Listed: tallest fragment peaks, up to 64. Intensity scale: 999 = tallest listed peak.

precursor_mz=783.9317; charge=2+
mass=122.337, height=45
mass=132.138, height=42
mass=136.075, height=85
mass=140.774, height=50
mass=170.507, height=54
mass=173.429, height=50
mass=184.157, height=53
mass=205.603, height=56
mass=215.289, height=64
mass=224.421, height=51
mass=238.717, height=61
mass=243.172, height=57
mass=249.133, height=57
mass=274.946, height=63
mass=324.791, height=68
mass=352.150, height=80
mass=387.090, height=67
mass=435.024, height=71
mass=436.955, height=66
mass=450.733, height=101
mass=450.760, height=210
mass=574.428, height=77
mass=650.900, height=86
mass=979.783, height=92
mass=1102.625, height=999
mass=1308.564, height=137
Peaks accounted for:
1102.63  y9+
352.15  b3+
136.08  imm Y
Proposed sequence: TSYIPFLLNLETR - toss-up

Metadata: Organism(s): Arabidopsis thaliana. The sample: strain: Col-0; extract: anti-YFP co-immunoprecipitate. Digestion of the proteins employed trypsin. Spectra from Q Exactive. Note that fragments of known charge are reported as if singly charged.